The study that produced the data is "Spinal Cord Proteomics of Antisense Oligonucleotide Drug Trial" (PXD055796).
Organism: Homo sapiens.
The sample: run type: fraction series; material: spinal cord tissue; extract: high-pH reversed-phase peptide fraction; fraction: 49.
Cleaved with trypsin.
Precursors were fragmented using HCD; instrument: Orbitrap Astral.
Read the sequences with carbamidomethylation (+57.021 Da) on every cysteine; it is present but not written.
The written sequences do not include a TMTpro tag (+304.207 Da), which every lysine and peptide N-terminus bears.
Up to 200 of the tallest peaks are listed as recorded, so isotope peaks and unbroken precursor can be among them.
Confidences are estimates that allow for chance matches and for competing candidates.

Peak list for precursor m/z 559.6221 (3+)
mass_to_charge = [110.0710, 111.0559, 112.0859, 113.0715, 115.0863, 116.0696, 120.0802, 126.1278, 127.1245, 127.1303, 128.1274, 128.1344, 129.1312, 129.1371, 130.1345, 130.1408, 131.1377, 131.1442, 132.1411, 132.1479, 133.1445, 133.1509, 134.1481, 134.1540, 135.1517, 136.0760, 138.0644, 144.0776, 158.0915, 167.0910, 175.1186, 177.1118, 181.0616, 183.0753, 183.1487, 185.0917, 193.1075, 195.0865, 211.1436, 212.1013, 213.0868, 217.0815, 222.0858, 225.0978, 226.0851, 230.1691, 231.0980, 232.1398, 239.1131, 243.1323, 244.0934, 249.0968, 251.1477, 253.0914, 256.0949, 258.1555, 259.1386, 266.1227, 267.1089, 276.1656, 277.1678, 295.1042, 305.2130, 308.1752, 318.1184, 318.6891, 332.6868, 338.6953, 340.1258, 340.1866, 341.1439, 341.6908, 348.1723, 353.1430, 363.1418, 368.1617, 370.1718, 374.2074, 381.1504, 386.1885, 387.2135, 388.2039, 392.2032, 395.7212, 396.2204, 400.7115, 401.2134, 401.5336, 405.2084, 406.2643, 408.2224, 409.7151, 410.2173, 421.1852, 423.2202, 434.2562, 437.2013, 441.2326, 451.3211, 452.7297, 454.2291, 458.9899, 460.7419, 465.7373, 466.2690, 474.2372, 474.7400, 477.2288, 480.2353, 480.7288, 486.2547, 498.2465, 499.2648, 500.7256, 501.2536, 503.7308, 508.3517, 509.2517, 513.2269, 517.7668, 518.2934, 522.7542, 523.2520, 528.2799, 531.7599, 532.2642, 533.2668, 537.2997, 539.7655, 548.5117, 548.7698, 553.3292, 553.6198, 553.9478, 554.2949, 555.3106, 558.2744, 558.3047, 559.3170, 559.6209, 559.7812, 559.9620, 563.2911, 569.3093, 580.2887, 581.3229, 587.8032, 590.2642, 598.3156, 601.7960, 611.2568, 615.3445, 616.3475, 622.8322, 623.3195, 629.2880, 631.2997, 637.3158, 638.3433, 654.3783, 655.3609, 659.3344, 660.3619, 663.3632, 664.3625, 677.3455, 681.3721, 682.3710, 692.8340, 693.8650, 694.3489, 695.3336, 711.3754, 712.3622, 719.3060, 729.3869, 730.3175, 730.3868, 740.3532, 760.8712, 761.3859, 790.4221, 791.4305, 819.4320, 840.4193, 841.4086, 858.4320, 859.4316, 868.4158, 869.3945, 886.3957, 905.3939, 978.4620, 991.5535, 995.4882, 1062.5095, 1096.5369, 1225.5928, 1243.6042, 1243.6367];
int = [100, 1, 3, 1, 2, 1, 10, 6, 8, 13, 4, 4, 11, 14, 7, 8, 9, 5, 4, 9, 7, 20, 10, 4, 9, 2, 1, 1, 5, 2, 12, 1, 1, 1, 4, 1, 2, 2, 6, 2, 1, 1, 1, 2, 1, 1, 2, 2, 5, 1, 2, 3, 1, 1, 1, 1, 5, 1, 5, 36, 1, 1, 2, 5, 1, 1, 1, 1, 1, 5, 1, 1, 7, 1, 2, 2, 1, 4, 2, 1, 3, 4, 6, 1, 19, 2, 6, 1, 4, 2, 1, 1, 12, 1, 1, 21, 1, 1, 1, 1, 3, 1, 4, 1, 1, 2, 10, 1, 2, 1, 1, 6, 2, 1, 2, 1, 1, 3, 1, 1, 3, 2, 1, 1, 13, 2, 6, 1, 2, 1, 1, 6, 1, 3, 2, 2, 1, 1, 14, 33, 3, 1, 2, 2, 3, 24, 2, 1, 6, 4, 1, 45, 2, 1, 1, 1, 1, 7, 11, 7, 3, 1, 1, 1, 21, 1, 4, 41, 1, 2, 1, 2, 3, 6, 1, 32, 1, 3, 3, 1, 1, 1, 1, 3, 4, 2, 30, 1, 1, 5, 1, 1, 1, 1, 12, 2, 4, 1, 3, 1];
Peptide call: EFTHENPLETR (prob. 0.99)
PTMs: only the fixed ones
Molecular formula: C67[13C]7H114N18[15N]2O24
Precursor mass error: -2.7 ppm
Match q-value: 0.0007
Species: Homo sapiens
Cleavage: one end was not made by the enzyme
Order not shown by the fragments: none
Peak assignments:
110.07 → imm(H)
112.09 → imm(R-17)
120.08 → imm(F)
126.13 → reporter
127.12 → reporter
127.13 → reporter
128.13 → reporter
128.13 → reporter
129.13 → reporter
129.14 → reporter
130.13 → reporter
130.14 → reporter
131.14 → reporter
131.14 → reporter
132.14 → reporter
132.15 → reporter
133.14 → reporter
133.15 → reporter
134.15 → reporter
134.15 → reporter
135.15 → reporter
158.09 → y1-17
175.12 → y1
183.15 → PL-28 internal
211.14 → PL internal
212.10 → NP internal
213.09 → ET-18 internal
231.10 → ET internal
239.11 → TH internal
243.13 → LE internal
244.09 → EN internal
249.10 → HE-18 internal
258.16 → y2-18
259.14 → y2-17
267.11 → HE internal
276.17 → y2
277.17 → y2+i
305.21 → whole tag
308.18 → y5(2+)
340.19 → PLE internal
341.14 → ENP internal
363.14 → HEN-18 internal
381.15 → HEN internal
401.21 → b4-18(2+)
405.21 → y3
406.26 → a1
410.22 → b4(2+)
434.26 → b1
441.23 → PLET internal
454.23 → ENPL internal
465.74 → b5-18(2+)
474.74 → b5(2+)
498.25 → y8(2+)
518.29 → y4
522.75 → b6-18(2+)
523.25 → b6-18(2+)+i
531.76 → b6(2+)
532.26 → b6(2+)+i
539.77 → y9-18(2+)
548.77 → y9(2+)
553.33 → a2
553.62 → precursor-18(3+)
553.95 → precursor-17(3+)
559.62 → precursor(3+)
580.29 → b7(2+)
581.32 → b2
598.32 → y5-17
615.34 → y5
616.35 → y5+i
654.38 → a3
664.36 → b3-18
682.37 → b3
692.83 → b9-17(2+)
711.38 → y6-18
712.36 → y6-17
729.39 → y6
730.39 → y6+i
791.43 → a4
819.43 → b4
840.42 → y7-18
841.41 → y7-17
858.43 → y7
859.43 → y7+i
978.46 → y8-17
995.49 → y8
1062.51 → b6
1096.54 → y9
1225.59 → y10-18
1243.60 → y10